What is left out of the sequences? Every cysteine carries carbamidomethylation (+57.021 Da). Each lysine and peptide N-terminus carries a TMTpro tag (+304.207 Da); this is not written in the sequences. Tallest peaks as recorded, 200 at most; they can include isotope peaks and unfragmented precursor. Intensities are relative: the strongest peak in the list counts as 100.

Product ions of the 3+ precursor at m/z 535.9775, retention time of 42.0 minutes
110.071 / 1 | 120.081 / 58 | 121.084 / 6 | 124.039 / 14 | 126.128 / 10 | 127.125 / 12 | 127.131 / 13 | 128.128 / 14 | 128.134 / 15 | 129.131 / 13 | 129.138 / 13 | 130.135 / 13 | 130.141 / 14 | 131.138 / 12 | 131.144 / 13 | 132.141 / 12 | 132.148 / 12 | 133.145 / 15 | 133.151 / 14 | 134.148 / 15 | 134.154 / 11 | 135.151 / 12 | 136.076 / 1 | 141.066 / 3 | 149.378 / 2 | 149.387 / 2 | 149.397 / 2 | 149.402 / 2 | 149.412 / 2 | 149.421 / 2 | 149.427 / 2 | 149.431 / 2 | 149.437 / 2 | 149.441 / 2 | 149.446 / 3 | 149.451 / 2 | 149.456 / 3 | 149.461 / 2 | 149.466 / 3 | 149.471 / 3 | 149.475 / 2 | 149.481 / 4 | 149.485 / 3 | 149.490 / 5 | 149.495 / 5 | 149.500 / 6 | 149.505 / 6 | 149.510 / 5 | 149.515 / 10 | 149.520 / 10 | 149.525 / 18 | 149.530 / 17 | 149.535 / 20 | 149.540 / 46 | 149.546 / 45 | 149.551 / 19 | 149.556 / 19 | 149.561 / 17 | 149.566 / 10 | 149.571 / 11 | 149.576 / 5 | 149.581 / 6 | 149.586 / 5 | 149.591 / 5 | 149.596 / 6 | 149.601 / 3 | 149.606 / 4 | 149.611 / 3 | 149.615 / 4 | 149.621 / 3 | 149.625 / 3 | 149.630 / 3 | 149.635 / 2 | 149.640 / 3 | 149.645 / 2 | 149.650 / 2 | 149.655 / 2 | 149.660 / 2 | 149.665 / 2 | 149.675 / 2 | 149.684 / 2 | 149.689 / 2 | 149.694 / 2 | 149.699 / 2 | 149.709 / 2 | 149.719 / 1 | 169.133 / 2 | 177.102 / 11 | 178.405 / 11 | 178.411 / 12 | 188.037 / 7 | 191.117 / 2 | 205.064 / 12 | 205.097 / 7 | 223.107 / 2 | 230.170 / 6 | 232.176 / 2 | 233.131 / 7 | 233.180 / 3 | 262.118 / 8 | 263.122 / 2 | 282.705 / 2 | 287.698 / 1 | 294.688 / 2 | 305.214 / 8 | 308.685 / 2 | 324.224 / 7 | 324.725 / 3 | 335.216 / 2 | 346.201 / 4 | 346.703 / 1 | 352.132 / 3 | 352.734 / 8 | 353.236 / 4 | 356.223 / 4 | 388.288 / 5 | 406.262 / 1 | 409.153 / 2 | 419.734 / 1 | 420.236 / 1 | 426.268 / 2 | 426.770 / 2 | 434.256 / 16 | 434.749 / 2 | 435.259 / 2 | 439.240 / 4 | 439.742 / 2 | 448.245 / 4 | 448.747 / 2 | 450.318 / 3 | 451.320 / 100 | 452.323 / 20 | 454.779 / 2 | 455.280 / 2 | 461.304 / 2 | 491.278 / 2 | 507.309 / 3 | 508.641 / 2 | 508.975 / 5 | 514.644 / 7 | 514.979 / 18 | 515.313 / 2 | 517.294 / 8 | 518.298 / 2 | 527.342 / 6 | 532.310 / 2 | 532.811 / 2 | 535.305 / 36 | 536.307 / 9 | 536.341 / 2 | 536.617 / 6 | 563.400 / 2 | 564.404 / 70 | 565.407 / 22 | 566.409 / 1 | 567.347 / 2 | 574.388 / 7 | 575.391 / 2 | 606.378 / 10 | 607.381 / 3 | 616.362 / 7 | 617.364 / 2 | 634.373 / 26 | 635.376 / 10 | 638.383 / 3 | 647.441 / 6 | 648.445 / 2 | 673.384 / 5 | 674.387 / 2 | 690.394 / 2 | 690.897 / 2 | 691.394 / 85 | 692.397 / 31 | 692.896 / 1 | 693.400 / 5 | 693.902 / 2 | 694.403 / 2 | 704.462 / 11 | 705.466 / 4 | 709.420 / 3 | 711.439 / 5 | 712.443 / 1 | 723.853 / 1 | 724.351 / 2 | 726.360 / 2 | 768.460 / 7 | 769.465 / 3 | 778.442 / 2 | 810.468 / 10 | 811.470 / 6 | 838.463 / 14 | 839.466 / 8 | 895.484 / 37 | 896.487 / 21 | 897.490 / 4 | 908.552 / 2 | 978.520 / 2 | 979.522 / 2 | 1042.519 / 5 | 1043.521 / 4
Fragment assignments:
451.32,y1 +K
564.40,y2 +L
282.71,y2++
711.44,y3 +M[Oxidation]
356.22,y3++
768.46,y4 +G
434.26,b1 +E
634.37,b3 +TV
691.39,b4 +G
838.46,b5 +F
895.48,b6 +G
1042.52,b7 +M[Oxidation]
647.44,y3-CH4SO
324.22,y3-CH4SO++
704.46,y4-CH4SO
908.55,y6-CH4SO
517.29,b2-H2O
616.36,b3-H2O
673.38,b4-H2O
978.52,b7-CH4SO
406.26,a1
507.31,a2
606.38,a3
810.47,a5
514.64,prec-CH4SO+++
177.10,int GF-CO
205.06,int GM[Oxidation]
205.10,int GF
262.12,int GFG
352.13,int FGM[Oxidation]
409.15,int GFGM[Oxidation]
120.08,F immonium
305.21,whole tag
126.13,tag reporter
127.13,tag reporter
127.13,tag reporter
128.13,tag reporter
128.13,tag reporter
129.13,tag reporter
129.14,tag reporter
130.14,tag reporter
130.14,tag reporter
131.14,tag reporter
131.14,tag reporter
132.14,tag reporter
132.15,tag reporter
133.15,tag reporter
133.15,tag reporter
134.15,tag reporter
134.15,tag reporter
135.15,tag reporter
121.08,F immonium M+1
263.12,int GFG M+1
324.73,y3-CH4SO++ M+1
435.26,b1 M+1
452.32,y1 M+1
518.30,b2-H2O M+1
565.41,y2 M+1
566.41,y2 M+2
607.38,a3 M+1
617.36,b3-H2O M+1
635.38,b3 M+1
648.45,y3-CH4SO M+1
674.39,b4-H2O M+1
692.40,b4 M+1
693.40,b4 M+2
694.40,b4 M+3
705.47,y4-CH4SO M+1
712.44,y3 M+1
769.47,y4 M+1
811.47,a5 M+1
839.47,b5 M+1
896.49,b6 M+1
897.49,b6 M+2
979.52,b7-CH4SO M+1
1043.52,b7 M+1
Matches:
- ETVGFGM[Oxidation]LK [0.99]
Modifications: oxidation on M7; Calculated mass: 1604.9093 Da; Explained intensity: 60%; Backbone bonds with an ion: 7 of 8; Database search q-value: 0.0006; Protein match: Ragulator complex protein LAMTOR2 (LAMTOR2, Q9Y2Q5)

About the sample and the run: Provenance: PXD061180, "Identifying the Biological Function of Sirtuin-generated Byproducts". Organism: Homo sapiens. Recorded for this sample: strain: HCT116; material: cell lysate; extract: soluble fraction after 48-58 °C heat gradient; multiplexed treatments: water control, O-acetyl-ADP-ribose, ADP-ribose, nicotinamide, NAD, AMP (1 mM each). The protein sample was treated with trypsin for digestion. The peptide ions were fragmented by HCD; the mass spectrometer was Orbitrap Fusion Lumos.